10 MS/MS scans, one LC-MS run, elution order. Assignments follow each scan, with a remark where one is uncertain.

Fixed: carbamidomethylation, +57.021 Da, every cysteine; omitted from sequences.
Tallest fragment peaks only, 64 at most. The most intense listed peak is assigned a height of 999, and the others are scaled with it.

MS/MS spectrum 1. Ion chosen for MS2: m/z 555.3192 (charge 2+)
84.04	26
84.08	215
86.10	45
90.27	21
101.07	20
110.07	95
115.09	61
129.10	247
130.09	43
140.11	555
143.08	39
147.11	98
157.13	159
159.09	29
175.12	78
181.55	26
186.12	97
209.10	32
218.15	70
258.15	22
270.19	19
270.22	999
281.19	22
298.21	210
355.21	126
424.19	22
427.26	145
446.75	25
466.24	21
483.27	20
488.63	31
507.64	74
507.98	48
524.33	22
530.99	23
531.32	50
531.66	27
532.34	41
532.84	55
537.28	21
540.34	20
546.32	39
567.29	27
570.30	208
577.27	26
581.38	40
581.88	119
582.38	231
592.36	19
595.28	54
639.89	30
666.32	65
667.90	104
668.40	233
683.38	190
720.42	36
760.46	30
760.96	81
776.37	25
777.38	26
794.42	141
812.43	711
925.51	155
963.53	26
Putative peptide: K(+56.03)IEISQHAK [0.90]
Cleavages seen: 8 of 8; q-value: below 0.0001
Fragment matches: 270.22 [a2], 812.43 [y7], 129.10 [y1-H2O], 84.08 [K-NH3 immonium], 298.21 [b2], 570.30 [y5], 683.38 [y6], 157.13 [a1], 925.51 [y8], 427.26 [b3], 794.42 [y7-H2O], 355.21 [y3], 147.11 [y1], 110.07 [H immonium], 218.15 [y2], 86.10 [L/I immonium], 130.09 [y1-NH3], 546.32 [p-H2O^2], 209.10 [int. HA], 84.04 [E-H2O immonium], 963.53 [b8], 446.75 [b7^2], 281.19 [b2-NH3], 424.19 [int. SQHA], 466.24 [y4-NH3], 101.07 [Q immonium], 483.27 [y4], 540.34 [b4]

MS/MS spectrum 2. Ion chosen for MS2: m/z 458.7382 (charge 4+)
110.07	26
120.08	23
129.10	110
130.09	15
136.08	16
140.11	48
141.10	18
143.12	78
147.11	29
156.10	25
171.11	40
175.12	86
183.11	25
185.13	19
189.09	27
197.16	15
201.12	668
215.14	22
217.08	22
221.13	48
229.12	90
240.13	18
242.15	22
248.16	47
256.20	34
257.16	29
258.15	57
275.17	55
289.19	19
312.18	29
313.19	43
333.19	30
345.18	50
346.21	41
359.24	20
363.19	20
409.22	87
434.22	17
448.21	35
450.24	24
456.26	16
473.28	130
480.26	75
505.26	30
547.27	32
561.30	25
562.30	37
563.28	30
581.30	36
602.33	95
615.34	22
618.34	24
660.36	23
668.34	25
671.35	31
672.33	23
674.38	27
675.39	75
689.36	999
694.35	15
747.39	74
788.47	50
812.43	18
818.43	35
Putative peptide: K(+56.03)VAHSDKPGSTSTASFR [0.35]; else STALQEGDVALELTEQK [0.20]
Fragment matches (best match): 409.22 [y3], 175.12 [y1], 480.26 [y4], 562.30 [b5-NH3], 581.30 [y5], 256.20 [a2], 110.07 [H immonium], 668.34 [y6], 120.08 [F immonium], 694.35 [b6]

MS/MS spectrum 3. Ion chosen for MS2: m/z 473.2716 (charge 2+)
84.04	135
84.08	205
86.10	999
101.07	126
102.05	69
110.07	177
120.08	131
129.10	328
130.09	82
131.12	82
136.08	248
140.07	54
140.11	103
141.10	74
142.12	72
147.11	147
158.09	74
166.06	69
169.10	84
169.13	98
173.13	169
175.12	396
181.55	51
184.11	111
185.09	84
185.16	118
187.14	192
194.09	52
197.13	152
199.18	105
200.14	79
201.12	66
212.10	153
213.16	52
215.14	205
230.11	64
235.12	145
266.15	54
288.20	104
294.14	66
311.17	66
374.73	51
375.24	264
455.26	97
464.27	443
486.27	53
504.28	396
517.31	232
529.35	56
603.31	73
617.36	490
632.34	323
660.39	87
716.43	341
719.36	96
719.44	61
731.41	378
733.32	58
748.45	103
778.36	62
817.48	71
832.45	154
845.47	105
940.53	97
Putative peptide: QTVLESIR [0.90]
Cleavages seen: 7 of 7
Fragment matches: 86.10 [L/I immonium], 617.36 [y5], 464.27 [p-H2O^2], 504.28 [y4], 175.12 [y1], 716.43 [y6], 375.24 [y3], 173.13 [int. TV-CO], 212.10 [b2-H2O], 84.04 [E-H2O immonium], 101.07 [a1], 185.16 [int. VL-CO], 288.20 [y2], 158.09 [y1-NH3], 817.48 [y7], 102.05 [E immonium], 311.17 [b3-H2O], 201.12 [int. TV], 230.11 [b2], 486.27 [y4-H2O], 213.16 [int. VL]

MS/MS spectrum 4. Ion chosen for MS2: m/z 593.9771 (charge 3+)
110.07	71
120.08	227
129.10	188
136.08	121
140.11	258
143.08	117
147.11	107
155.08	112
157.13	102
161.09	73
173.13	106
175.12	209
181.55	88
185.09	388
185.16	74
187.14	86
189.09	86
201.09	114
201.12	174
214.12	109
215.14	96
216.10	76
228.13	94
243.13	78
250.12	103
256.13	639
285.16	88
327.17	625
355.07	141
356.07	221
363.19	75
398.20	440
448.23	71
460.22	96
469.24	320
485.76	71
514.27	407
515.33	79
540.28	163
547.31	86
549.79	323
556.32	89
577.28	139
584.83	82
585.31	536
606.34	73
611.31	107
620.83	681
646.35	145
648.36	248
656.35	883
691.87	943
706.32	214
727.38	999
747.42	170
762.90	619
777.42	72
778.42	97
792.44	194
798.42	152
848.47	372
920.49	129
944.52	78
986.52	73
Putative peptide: STGGAPTFNVTVTK(+56.03)TDK [0.40]
Fragment matches: 848.47 [y7], 648.36 [y5], 120.08 [F immonium], 129.10 [y1-H2O], 747.42 [y6], 646.35 [y11-H2O^2], 147.11 [y1], 547.31 [y4], 189.09 [b2], 363.19 [y3], 161.09 [a2]

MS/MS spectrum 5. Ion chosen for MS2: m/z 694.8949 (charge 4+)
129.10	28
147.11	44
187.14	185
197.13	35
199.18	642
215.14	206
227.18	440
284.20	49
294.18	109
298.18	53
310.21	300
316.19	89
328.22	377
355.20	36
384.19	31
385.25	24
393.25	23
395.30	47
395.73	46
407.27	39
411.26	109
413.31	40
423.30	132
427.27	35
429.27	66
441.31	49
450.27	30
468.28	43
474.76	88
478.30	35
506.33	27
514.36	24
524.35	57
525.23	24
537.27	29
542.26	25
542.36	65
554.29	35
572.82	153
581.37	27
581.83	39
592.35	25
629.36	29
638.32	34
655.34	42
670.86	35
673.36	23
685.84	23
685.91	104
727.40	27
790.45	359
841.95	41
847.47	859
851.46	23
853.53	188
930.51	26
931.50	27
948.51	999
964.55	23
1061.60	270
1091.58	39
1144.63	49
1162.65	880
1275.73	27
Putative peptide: SK(+56.03)GTAEKLKPEDITQIQPQQLVLR [0.20]; else SKGTAEKLK(+56.03)PEDITQIQPQQLVLR [0.05]; else SKGTAEK(+56.03)LKPEDITQIQPQQLVLR [0.05]
Fragment matches (best match): 853.53 [y7], 841.95 [b15^2], 427.27 [y7^2], 670.86 [b12^2], 727.40 [b13^2], 964.55 [y8-NH3]

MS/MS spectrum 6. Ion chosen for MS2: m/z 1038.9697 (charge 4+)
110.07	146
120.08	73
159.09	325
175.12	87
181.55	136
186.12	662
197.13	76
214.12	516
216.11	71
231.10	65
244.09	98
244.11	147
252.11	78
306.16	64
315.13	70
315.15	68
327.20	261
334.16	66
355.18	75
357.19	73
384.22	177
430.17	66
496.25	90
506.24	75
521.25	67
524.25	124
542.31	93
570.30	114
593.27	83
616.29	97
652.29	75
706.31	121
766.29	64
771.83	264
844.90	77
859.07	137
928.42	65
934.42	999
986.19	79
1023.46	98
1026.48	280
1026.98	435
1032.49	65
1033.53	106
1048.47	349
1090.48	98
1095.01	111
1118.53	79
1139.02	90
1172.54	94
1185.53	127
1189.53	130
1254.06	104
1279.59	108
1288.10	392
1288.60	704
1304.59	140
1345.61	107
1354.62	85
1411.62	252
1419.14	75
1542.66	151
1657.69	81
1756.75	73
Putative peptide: NVLGWQDANSTEFDPTTSHPVVVDMPEHNPGQMGGTMR selected as M+1 [0.55]; else NVLGWQDAN(+0.98)STEFDPTTSHPVVVDMPEHNPGQMGGTMR [0.30]
Fragment matches (best match): 934.42 [y9], 1288.60 [y24^2+i], 186.12 [a2], 214.12 [b2], 1026.98 [y19^2+i], 1288.10 [y24^2], 1048.47 [y10], 159.09 [W immonium], 1026.48 [y19^2], 771.83 [y14^2], 327.20 [b3], 1411.62 [y13], 384.22 [b4], 1542.66 [y14], 244.11 [int. GW], 110.07 [H immonium], 859.07 [y24^3], 1185.53 [y11], 524.25 [int. PTTSH], 706.31 [y13^2], 570.30 [b5], 1095.01 [y20^2], 1279.59 [y24-NH3^2], 1345.61 [y25^2], 1090.48 [b20-H2O^2], 244.09 [int. QD], 542.31 [a5], 175.12 [y1], 593.27 [y11^2], 1657.69 [y15], 252.11 [int. HN], 197.13 [int. PV], 652.29 [y6], 1419.14 [y26^2], 1756.75 [y16], 120.08 [F immonium], 357.19 [int. LGW], 216.11 [int. GW-CO], 315.13 [int. QDA], 315.15 [int. WQ], 521.25 [y5], 430.17 [int. WQD], 928.42 [y17^2], 231.10 [int. TE], 306.16 [y2]

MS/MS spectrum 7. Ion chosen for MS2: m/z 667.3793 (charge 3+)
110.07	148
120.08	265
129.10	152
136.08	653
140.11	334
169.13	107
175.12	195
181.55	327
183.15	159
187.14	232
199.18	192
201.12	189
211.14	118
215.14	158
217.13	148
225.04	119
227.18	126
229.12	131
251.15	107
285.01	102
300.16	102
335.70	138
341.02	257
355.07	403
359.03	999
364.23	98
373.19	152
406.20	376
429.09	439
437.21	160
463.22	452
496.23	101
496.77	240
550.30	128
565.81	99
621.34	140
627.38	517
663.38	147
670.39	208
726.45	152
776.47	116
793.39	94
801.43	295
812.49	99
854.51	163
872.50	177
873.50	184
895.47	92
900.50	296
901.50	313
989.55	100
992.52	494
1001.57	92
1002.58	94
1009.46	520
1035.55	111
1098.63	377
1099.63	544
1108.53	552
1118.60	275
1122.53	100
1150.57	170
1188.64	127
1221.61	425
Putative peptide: SRLEK(+56.03)MVPFQVPEILR selected as M+2 [0.90]
Cleavages seen: 8 of 15; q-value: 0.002
Fragment matches: 1099.63 [y9+i], 627.38 [y5], 1098.63 [y9], 901.50 [b7+i], 900.50 [b7], 801.43 [b6], 120.08 [F immonium], 670.39 [b5], 175.12 [y1], 873.50 [a7+i], 872.50 [a7], 854.51 [y7], 726.45 [y6], 335.70 [b5^2], 1002.58 [y8+i], 1001.57 [y8]

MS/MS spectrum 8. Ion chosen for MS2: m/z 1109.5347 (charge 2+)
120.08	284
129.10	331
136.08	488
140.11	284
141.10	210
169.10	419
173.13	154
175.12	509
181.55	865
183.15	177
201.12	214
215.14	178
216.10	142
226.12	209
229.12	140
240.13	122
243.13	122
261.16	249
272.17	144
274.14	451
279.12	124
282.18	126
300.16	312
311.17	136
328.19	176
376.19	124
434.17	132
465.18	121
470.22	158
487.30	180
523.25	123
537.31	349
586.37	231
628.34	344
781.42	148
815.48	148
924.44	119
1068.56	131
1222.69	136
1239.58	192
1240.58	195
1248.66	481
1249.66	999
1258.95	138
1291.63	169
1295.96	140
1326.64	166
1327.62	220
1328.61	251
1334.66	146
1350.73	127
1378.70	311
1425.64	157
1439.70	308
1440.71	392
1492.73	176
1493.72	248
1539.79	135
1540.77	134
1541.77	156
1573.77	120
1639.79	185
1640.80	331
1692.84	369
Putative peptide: ADIFMFDEPSSYLDVK(+56.03)QR selected as M+1 [0.40]
Fragment matches: 1249.66 [y10+i], 175.12 [y1], 136.08 [Y immonium], 1248.66 [y10], 1640.80 [y13+i], 300.16 [b3], 120.08 [F immonium], 586.37 [y4], 1639.79 [y13], 487.30 [y3], 1492.73 [y12]

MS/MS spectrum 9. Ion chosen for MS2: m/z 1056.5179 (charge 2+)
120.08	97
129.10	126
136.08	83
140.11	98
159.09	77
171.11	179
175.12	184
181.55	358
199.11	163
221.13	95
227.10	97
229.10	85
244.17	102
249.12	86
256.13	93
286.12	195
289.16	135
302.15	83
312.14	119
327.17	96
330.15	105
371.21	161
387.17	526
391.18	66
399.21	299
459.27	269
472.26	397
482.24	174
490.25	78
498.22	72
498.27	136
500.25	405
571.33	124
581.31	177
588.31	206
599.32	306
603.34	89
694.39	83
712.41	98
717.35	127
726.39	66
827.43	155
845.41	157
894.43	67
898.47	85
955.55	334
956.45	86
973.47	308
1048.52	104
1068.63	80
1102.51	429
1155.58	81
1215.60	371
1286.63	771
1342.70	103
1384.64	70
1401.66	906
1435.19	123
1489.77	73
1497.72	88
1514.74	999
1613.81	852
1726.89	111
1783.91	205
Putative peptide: not identified

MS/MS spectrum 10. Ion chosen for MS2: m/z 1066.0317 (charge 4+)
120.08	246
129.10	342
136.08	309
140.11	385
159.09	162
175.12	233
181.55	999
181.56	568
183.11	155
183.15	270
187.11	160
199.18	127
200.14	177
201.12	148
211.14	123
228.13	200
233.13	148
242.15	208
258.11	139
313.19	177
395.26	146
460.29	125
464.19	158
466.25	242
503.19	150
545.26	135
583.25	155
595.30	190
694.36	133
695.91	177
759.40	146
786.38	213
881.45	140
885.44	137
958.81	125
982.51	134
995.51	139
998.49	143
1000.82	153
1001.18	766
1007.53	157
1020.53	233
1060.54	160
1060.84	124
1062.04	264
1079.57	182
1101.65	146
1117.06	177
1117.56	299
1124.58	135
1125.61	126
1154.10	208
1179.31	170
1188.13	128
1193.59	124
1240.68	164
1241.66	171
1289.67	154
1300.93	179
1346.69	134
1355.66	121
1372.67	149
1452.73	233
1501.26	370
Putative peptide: ALQAYK(+56.03)LDPQCWGVNVQPYSGSPANFAVYTALVEPHGR selected as M+1 [0.40]
Fragment matches: 136.08 [Y immonium], 1117.56 [y21^2+i], 120.08 [F immonium], 466.25 [y4], 175.12 [y1], 595.30 [y5], 1117.06 [y21^2], 313.19 [b3], 1241.66 [y11], 159.09 [W immonium], 1124.58 [y10-H2O], 694.36 [y6]

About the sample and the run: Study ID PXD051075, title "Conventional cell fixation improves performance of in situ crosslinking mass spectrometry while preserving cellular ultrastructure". Species in the dataset: Escherichia coli and Homo sapiens. The digest was prepared with trypsin. Setup: Orbitrap Eclipse, HCD.